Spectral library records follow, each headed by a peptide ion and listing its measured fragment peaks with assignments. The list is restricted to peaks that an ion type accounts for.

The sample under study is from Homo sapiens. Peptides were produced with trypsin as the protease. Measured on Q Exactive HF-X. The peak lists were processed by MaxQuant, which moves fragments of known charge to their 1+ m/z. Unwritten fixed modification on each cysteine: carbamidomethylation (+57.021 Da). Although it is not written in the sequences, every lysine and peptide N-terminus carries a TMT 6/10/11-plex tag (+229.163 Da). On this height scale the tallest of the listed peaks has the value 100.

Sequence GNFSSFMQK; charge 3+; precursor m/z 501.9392
```text
	120.081 100.0 (imm(F))
	376.276 83.8 (y1+)
	230.170 51.1 (cleaved tag)
	504.335 50.9 (y2+)
	401.235 42.2 (b2+)
	722.368 37.5 (b5+)
	704.357 36.0 (b5-H2O+)
	635.375 24.6 (y3+)
	487.308 23.5 (y2-NH3+)
	548.303 23.1 (b3+)
	635.336 20.3 (b4+)
	104.053 19.6 (imm(M))
	694.373 17.7 (a5+)
	841.442 14.5 (a6+)
	520.308 14.3 (a3+)
	617.325 14.2 (b4-H2O+)
	869.432 8.3 (b6+)
	607.340 7.7 (a4+)
	373.240 6.9 (a2+)
```
Match confidence: almost certain, 99%

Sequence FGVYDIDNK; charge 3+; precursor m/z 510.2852
```text
	811.419 100.0 (b5+)
	230.170 83.2 (cleaved tag)
	533.329 79.9 (b3+)
	136.076 62.4 (imm(Y))
	376.276 58.3 (y1+)
	605.346 58.1 (y3+)
	490.319 52.1 (y2+)
	434.260 44.3 (b2+)
	505.334 32.3 (a3+)
	696.392 19.3 (b4+)
	120.081 19.0 (imm(F))
	201.123 17.4 (DI-CO internal)
	279.098 16.8 (YD internal)
	377.239 13.9 (b1+)
	588.318 12.4 (y3-NH3+)
	473.292 11.4 (y2-NH3+)
	229.118 6.7 (DI internal)
	668.396 5.5 (a4+)
	718.430 4.8 (y4+)
	587.336 4.7 (y3-H2O+)
	349.244 4.6 (a1+)
```
Match confidence: almost certain, 99%